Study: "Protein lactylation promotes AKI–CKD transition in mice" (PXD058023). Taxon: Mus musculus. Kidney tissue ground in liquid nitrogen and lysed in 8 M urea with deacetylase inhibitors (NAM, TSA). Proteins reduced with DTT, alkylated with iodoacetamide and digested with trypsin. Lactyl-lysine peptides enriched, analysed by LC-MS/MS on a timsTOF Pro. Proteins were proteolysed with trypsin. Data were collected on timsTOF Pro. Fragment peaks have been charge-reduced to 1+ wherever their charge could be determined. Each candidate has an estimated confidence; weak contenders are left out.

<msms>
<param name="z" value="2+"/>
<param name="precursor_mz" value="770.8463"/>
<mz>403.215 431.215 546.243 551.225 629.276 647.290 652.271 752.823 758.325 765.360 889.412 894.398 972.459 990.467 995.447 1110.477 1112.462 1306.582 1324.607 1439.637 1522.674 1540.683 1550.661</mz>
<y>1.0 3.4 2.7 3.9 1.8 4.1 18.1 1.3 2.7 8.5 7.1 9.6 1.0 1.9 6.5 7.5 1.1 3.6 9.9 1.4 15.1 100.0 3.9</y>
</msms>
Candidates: {"TDK(hib)DTEITC(cam)SER": "90%"}
Molecular formula: C60H101N17O28S
Error: +3.7 ppm
Cleavages seen: 8 of 11
Labelled peaks: 403.215 a(3)+, 431.215 b(3)+, 546.243 b(4)+, 551.225 y(4)+, 629.276 b(5)-H2O+, 647.290 b(5)+, 652.271 y(5)+, 758.325 b(6)-H2O+, 765.360 y(6)+, 889.412 b(7)+, 894.398 y(7)+, 972.459 b(8)-H2O+, 990.467 b(8)+, 995.447 y(8)+, 1110.477 y(9)+, 1324.607 y(10)+, 1439.637 y(11)+, 1540.683 parent+